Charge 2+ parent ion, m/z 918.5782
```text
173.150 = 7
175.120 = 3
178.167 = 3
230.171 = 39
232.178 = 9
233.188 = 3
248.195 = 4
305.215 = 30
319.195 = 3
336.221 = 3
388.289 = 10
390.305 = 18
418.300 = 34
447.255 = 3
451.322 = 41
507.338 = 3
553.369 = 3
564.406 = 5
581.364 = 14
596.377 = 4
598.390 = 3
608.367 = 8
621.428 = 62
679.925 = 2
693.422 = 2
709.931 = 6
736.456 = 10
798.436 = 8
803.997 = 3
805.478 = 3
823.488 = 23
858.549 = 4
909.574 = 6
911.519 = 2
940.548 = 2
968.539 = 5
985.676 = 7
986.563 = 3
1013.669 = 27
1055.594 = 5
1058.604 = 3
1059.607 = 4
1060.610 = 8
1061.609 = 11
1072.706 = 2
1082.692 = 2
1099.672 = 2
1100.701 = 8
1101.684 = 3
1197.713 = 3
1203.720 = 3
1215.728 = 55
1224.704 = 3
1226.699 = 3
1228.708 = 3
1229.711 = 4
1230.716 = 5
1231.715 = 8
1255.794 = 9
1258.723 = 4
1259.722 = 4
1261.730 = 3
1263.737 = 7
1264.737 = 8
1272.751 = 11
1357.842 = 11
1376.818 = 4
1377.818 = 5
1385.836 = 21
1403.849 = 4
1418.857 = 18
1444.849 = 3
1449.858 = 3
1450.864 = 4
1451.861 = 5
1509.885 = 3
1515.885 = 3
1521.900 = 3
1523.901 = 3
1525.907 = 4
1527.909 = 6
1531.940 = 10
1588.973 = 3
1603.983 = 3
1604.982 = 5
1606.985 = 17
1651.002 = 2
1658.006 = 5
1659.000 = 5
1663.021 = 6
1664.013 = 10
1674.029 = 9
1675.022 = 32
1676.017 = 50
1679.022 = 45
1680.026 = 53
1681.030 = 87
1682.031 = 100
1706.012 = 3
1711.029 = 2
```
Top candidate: (+304.21)-IYK(+304.21)SDGIK(+304.21) - confident, 99%
Theoretical neutral mass: 1835.1338 Da | Precursor error: +4.4 ppm | Explained intensity: 39% | Taxon: Mus musculus | Measured neutral mass: 1835.142 Da | Residues whose order the peaks leave open: none
Peak annotations: {"cleaved tag": 305.215, "a1": 390.305, "b1": 418.300, "y1": 451.322, "a2": 553.369, "y2": 564.406, "b2": 581.364, "b5^2": 608.367, "y3": 621.428, "b7^2": 693.422, "y7^2": 709.931, "y4": 736.456, "YK(+304.21)SD internal": 798.436, "y5-H2O": 805.478, "y5": 823.488, "precursor-H2O^2": 909.574, "a3": 985.676, "b3": 1013.669, "a4": 1072.706, "b4-H2O": 1082.692, "b4": 1100.701, "b5-H2O": 1197.713, "b5": 1215.728, "y6": 1255.794, "b6": 1272.751, "a7": 1357.842, "b7": 1385.836, "y7": 1418.857}

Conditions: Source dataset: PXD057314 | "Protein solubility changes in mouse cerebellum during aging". The sample comes from Mus musculus. The proteins had been digested by trypsin. Precursors were fragmented using HCD; instrument: Orbitrap Exploris 480.